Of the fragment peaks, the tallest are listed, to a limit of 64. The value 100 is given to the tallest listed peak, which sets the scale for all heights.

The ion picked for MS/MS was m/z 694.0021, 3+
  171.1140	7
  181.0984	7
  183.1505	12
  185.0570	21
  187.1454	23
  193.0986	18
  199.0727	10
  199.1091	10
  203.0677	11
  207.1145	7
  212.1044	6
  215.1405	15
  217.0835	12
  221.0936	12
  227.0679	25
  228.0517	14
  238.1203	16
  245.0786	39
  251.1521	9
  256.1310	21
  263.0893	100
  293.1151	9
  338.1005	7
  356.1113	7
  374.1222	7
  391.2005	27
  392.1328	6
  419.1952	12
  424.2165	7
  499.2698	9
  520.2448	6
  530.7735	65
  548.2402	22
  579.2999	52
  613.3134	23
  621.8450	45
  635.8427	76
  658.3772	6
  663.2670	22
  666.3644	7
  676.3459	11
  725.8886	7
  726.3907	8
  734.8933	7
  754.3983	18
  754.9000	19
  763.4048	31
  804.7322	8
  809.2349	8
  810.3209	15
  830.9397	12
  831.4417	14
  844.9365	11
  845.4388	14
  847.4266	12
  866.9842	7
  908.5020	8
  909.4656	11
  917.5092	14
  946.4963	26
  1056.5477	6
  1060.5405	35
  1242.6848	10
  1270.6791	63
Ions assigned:
263.09 y2 +DE
392.13 y3 +E
810.32 y7
215.14 b2 +TL
499.27 b4 +FH
613.31 b5 +N
847.43 b7 +PH
424.22 b7^2+
946.50 b8 +V
1060.54 b9 +N
530.77 b9^2+
579.30 b10^2+ +P
1270.68 b11 +L
635.84 b11^2+
734.89 b13^2+ +PT
763.40 b14^2+ +G
844.94 b15^2+ +Y
909.47 b16^2+ +E
245.08 y2-H2O
374.12 y3-H2O
725.89 b13-H2O^2+
754.40 b14-H2O^2+
187.15 a2
1242.68 a11
171.11 PT-CO internal
181.10 PT-H2O internal
193.10 GY-CO internal
199.11 PT internal
212.10 NP internal
221.09 GY internal
238.12 PTG-H2O internal
256.13 PTG internal
293.12 YE internal
419.20 PTGY internal
548.24 PTGYE internal
663.27 PTGYED internal
726.39 b13-H2O^2+ 13C
754.90 b14-H2O^2+ 13C
845.44 b15^2+ 13C
Candidate sequences:
* TLFHNPHVNPLPTGYEDE (confidence 99%)
Mods: none
Molecular formula: C94H134N24O30
Calculated monoisotopic mass: 2078.9698 Da
Mass error: +7.1 ppm
Bond coverage: 12 of 17
Protein match: Cytochrome c oxidase subunit 6A1, mitochondrial (COX6A1, P12074)
Position in protein: 92-109
Protein's organism: Homo sapiens
Measured neutral mass: 2078.984 Da
Stretches of unproven order: T1-L2, F3-H4, P6-H7, P12-T13, D17-E18

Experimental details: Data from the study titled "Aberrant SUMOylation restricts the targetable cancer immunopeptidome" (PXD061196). The specimen is from Homo sapiens. The study asks how aberrant SUMOylation shapes the HLA class-I immunopeptidome of lymphoma and other cancer cells. A panel of lymphoma cell lines was profiled by HLA-I ligandomics, and selected lines were treated with the SUMOylation inhibitor subasumstat (TAK-981), IFN-gamma or both. This deposit holds a single HLA class-I ligand run from one untreated panel cell line. Recorded for this sample: strain: Karpas-1106P; material: cells (cell line); health: primary mediastinal large B-cell lymphoma; extract: HLA class-I bound peptides (W6/32 immunopurification). Keep in mind that nobody digested this sample with a protease before measuring it. Spectra were acquired by HCD fragmentation; the instrument was Q Exactive.